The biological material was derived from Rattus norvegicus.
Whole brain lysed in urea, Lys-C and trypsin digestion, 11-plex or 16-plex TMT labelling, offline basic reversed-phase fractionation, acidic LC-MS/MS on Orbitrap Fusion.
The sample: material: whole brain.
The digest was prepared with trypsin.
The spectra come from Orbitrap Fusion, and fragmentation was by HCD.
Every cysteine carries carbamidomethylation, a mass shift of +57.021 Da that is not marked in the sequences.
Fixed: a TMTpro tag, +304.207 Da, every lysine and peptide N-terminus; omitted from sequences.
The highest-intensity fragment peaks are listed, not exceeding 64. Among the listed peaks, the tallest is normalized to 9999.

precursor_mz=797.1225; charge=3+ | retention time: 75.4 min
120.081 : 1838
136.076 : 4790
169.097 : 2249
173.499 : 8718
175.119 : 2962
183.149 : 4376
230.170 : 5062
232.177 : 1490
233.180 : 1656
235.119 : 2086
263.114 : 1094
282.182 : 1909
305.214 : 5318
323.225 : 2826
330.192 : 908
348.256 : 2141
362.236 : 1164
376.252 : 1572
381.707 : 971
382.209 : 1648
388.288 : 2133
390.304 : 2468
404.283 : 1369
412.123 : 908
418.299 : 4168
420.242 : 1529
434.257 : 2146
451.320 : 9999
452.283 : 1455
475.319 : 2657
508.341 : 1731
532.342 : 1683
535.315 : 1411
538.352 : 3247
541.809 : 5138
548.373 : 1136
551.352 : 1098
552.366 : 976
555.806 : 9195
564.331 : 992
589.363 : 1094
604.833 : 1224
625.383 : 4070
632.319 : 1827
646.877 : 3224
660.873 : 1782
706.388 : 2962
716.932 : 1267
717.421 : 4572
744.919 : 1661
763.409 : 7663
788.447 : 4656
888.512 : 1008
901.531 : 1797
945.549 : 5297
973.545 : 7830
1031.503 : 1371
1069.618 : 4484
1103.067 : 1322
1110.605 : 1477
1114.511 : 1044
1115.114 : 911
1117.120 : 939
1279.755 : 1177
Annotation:
451.320	y_1 +K
538.352	y_2 +S
625.383	y_3 +S
788.447	y_4 +Y
901.531	y_5 +L
1069.618	y_7 +PA
535.315	y_7++
1279.755	y_9 +PL
418.299	b_1 +I
706.388	b_3 +CQ
763.409	b_4 +G
973.545	b_6 +PI
1110.605	b_7 +H
555.806	b_7++
660.873	b_9++ +PL
744.919	b_11++ +PA
390.304	a_1
945.549	a_6
169.097	PA internal
235.119	HP internal
282.182	LPA internal
136.076	imm(Y)
305.214	cleaved tag
Leading candidate: ICQGPIHPLPALYSSK
Assignment confidence: firm
PTMs: only the fixed ones
Formula: C97[13C]14H179N23[15N]4O28S
Theoretical neutral mass: 2388.3485 Da
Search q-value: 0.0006
Protein: NIMA-related kinase 3 (Nek3, D3ZTD6)
Protein positions: 219-234
Order taken from the database: C2-Q3, P5-I6, P8-L9, P10-A11